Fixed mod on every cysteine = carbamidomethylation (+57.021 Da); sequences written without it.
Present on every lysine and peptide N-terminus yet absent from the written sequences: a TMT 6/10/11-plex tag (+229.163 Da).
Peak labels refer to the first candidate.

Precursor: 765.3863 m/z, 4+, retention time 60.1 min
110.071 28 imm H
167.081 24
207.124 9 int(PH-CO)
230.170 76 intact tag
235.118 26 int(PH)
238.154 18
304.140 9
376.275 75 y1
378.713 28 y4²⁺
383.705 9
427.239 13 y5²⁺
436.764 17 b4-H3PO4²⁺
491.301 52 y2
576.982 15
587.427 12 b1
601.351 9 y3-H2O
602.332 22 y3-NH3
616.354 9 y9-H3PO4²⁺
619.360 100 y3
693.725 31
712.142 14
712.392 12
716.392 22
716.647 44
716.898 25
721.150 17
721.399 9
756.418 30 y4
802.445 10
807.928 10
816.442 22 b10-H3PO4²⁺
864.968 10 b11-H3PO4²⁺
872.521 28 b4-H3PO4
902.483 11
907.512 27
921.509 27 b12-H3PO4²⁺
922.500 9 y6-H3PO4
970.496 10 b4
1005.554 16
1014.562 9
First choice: KSES(ph)PFRETEPLVS(ph)PHQDK - 80%; or KS(ph)ESPFRETEPLVS(ph)PHQDK - 15%
Organism: Homo sapiens; Precursor neutral mass: 3057.516 Da

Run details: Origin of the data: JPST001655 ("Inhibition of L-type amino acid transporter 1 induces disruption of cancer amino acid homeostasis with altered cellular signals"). The sample is from Homo sapiens. The digestion used trypsin. Tandem mass spectra were obtained on Q Exactive.